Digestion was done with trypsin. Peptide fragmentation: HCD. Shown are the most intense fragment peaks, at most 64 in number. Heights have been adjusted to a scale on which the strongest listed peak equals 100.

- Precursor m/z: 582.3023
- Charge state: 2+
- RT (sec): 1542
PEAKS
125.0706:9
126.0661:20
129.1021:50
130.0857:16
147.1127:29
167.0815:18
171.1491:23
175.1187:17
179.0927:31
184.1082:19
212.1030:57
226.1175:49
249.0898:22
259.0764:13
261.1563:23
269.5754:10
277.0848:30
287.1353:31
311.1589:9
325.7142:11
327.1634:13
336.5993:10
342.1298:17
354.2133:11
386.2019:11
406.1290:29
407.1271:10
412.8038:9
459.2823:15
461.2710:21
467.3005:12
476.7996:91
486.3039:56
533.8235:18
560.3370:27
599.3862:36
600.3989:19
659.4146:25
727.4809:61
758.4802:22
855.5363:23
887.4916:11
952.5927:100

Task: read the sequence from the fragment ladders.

Since the precursor at m/z 582.3023 has charge 2+, its neutral mass is 1162.590 Da.

y ions, from the C-terminus, starting at water plus a proton (19.018):
y1 147.1127: +128.0949 = K
y2 261.1563: +114.0436 = N
y4 461.2710: +200.1147 = possibly L/I + S, or T + V (order not shown)
y5 560.3370: +99.0660 = V
y6 659.4146: +99.0776 = V
y7 758.4802: +99.0656 = V
From the final y ion to the whole peptide (MH+): 405.12 = a gap of unknown composition

b-ion ladder, read starting at the N-terminus, from a single proton (1.007):
b2 277.0848: +276.0775 = possibly E + M(+15.99) (order not shown)
b3 406.1290: +129.0442 = E

Sequence with mass gaps: (276.0775 Da)EVVV(200.1147 Da)NK.

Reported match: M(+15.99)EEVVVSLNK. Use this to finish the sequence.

- M(+15.99)E: calculated 276.078, observed 276.0775
- SL: calculated 200.116, observed 200.1147
The peptide's calculated mass is 1162.590 Da.

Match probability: 99%
Annotation: 129.1021 (y1-H2O) | 130.0857 (y1-NH3) | 147.1127 (y1) | 249.0898 (a2) | 259.0764 (b2-H2O) | 261.1563 (y2) | 277.0848 (b2) | 342.1298 (b3-CH4SO) | 406.1290 (b3) | 461.2710 (y4) | 560.3370 (y5) | 659.4146 (y6) | 758.4802 (y7)